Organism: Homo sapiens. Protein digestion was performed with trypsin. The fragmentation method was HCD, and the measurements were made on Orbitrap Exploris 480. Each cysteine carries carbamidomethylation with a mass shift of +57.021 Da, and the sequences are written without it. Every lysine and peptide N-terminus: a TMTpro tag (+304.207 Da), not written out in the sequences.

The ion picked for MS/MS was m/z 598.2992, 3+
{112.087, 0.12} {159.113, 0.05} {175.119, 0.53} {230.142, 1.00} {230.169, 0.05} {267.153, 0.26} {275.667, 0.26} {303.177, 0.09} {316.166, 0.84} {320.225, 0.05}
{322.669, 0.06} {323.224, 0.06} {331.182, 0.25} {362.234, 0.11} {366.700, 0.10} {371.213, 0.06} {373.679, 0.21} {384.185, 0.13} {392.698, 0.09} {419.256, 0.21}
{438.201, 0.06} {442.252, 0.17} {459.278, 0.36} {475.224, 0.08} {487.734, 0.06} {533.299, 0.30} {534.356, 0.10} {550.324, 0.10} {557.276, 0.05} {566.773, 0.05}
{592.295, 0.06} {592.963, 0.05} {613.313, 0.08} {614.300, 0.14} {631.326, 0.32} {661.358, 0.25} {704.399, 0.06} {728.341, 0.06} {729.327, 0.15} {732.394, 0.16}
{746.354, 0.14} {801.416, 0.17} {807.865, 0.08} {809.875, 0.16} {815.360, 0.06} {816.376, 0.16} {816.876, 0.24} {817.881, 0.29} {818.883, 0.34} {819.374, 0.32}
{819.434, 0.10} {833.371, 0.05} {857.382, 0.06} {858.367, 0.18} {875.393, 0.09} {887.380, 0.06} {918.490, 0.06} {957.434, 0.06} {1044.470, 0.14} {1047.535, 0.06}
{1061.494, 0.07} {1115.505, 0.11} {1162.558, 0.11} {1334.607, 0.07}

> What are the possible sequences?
{"GGNQASVEN[+0.9840]GN[+0.9840]AGRR": 0.99}

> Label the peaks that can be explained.
imm(R-NH3) 112.087, y1 175.119, y4++ 230.142, y6++ 316.166, b1 362.234, y3-NH3 371.213, y7++ 373.679, b2 419.256, y8++ 438.201, y4-NH3 442.252, y4 459.278, y9++ 487.734, b3 533.299, y5-NH3 557.276, y11++ 566.773, prec-H2O+++ 592.295, y6-NH3 614.300, y6 631.326, b4 661.358, a5 704.399, y7-NH3 729.327, b5 732.394, y7 746.354, b6-H2O 801.416, y8-H2O 857.382, y8-NH3 858.367, y8 875.393, b7 918.490, y9-NH3 957.434, y10-NH3 1044.470, b8 1047.535, y10 1061.494, y11-NH3 1115.505, b9 1162.558, b11 1334.607

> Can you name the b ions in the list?
b1, b2, b3, b4, b5, b7, b8, b9 and b11.

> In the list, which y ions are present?
y1, y4, y6, y7, y8, y9, y10 and y11.

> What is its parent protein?
Extracellular superoxide dismutase [Cu-Zn] (SOD3, P08294), residues 190 to 204.